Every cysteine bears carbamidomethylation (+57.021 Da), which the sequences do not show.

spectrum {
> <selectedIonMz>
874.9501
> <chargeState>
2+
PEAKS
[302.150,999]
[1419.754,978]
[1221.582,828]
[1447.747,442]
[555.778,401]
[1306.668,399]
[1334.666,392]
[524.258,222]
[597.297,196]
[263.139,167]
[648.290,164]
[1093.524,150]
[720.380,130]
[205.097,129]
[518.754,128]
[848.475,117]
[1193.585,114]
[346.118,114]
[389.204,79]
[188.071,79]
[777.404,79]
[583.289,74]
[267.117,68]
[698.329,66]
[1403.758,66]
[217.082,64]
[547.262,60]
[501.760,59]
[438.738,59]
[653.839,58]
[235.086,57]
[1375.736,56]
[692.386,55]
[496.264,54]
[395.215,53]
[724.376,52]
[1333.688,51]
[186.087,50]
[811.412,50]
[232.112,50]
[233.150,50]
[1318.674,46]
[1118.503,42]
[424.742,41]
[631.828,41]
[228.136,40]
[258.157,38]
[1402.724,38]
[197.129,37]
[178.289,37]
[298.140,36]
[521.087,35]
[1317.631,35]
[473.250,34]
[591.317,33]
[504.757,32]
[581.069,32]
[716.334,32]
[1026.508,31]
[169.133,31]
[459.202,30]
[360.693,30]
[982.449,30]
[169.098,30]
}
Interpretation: TRHEPVGVCGQIIPW [confident, 99%]
Modifications: only the fixed ones
Formula: C78H121N23O21S
Calculated monoisotopic mass: 1747.8828 Da
Error: +1.6 ppm
Explained intensity: 69%
Cleavages seen: 12 of 14
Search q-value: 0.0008
Neutral mass: 1747.886 Da
Order taken from the database: T1-R2, P5-V6
Annotated peaks:
mz,ion
302.150,y2
1419.754,a13
1221.582,b11
1447.747,b13
1306.668,a12
1334.666,b12
524.258,b4
1093.524,b10
720.380,b6
205.097,y1
518.754,b9²⁺
1193.585,a11
346.118,int. CGQ
389.204,b7²⁺
777.404,b7
547.262,b10²⁺
438.738,b8²⁺
692.386,a6
496.264,a4
395.215,b3
724.376,b13²⁺
186.087,int. GQ
258.157,b2
197.129,int. PV
1317.631,b12-NH3
169.133,int. PV-CO
459.202,int. CGQI

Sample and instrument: Biological source: Caenorhabditis elegans. Recorded for this sample: strain: syp-4::ha(ie29); gfp::cosa-1(meIs8); genotype: HA-tagged SYP-4, GFP-tagged COSA-1; material: meiotic nuclei from germline; time: young adult (48 hours after L1); medium: peptone-enriched nematode growth medium with E. coli OP50; treatment: bait: anti-HA antibody (SYP-4::HA); extract: anti-HA immunoprecipitation, in-gel digestion. The peptides come from proteins digested with chymotrypsin.